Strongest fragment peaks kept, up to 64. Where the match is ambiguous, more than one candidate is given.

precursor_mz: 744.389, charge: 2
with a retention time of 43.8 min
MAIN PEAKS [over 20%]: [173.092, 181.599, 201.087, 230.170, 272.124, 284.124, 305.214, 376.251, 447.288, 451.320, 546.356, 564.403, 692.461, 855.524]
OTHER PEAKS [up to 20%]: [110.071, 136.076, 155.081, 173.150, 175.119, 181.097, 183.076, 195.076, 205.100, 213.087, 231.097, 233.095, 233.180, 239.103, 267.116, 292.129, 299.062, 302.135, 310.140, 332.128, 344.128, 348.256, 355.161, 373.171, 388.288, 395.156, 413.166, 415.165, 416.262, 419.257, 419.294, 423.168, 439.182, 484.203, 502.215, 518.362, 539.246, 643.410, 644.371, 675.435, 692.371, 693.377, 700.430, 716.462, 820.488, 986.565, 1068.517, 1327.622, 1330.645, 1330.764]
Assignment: AEAETMYQIK[TMTpro]
Reliability: strong, 95%
Other possibilities: none
Chemical formula: C59[13C]7H107N13[15N]2O21S
Protein's organism: Mus musculus
Neutral mass: 1486.763 Da
Residues whose order the peaks leave open: A1-E2, E4-T5
Identified fragments:
imm Y 136.076
a2 173.092
b2-H2O 183.076
b2 201.087
b3 272.124
int AET-H2O 284.124
int AET 302.135
intact tag 305.214
int MYQ 423.168
y1 451.320
b5-H2O 484.203
b5 502.215
y2 564.403
y3-NH3 675.435
y3 692.461
y4 855.524
y5 986.565

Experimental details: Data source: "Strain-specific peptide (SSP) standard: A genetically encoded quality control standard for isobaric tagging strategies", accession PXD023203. This sample is of Mus musculus origin. A TMTpro 16-plex reference sample built from liver proteomes of eight genetically divergent mouse strains serves as a standard to measure reporter-ion interference, using peptides carrying strain-specific missense variants. The same mixed standard was injected in triplicate with three acquisition methods (high-resolution MS2, SPS-MS3, real-time-search MS3), each with and without FAIMS ion mobility. Sample details: material: liver; mixed channels: liver from 8 mouse strains (129S1/SvImJ, A/J, C57BL/6J, CAST/EiJ, NOD/ShiLtJ, NZO/HlLtJ, PWK/PhJ, WSB/EiJ). Proteins were digested with trypsin. Fragment spectra were generated by HCD and measured on Orbitrap Eclipse.